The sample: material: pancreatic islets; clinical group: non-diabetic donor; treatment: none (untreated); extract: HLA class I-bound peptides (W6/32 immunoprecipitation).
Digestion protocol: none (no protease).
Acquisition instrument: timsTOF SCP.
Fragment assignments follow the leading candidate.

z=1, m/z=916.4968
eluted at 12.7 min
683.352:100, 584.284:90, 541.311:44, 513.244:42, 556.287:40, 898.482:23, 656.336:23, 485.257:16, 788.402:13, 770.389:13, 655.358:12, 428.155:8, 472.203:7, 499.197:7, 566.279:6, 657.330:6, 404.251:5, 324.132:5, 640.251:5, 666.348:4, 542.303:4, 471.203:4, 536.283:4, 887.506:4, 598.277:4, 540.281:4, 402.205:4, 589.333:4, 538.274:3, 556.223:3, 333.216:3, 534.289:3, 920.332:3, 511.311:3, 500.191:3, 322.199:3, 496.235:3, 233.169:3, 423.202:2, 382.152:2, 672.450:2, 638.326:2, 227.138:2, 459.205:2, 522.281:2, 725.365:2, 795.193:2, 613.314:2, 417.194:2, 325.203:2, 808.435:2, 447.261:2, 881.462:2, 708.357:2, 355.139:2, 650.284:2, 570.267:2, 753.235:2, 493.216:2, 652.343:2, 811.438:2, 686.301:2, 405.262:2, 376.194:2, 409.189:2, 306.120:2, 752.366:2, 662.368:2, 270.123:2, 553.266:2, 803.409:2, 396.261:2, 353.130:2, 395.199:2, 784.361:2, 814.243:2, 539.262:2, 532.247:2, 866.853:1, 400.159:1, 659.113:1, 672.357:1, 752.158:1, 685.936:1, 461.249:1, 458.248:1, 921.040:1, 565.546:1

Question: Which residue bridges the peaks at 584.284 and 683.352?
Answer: The gap comes to 99.068. The residue that fits is valine (V), residue mass 99.068.

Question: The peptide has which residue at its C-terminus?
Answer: K = lysine.

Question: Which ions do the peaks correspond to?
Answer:
ion	m/z
a2	233.17
internal DHA	324.13
y3	333.22
b3	376.19
internal HAVS	395.20
internal FDH	400.16
y4	404.25
internal DHAV	423.20
internal FDHA	471.20
a4	485.26
b4	513.24
y5	541.31
a5	556.29
b5-H2O	566.28
b5	584.28
y6-H2O	638.33
a6	655.36
y6	656.34
y6 M+1	657.33
b6	683.35
b7-H2O	752.37
b7	770.39
y7	803.41
precursor-H2O	898.48

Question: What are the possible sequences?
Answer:
* LFDHAVSK: very strong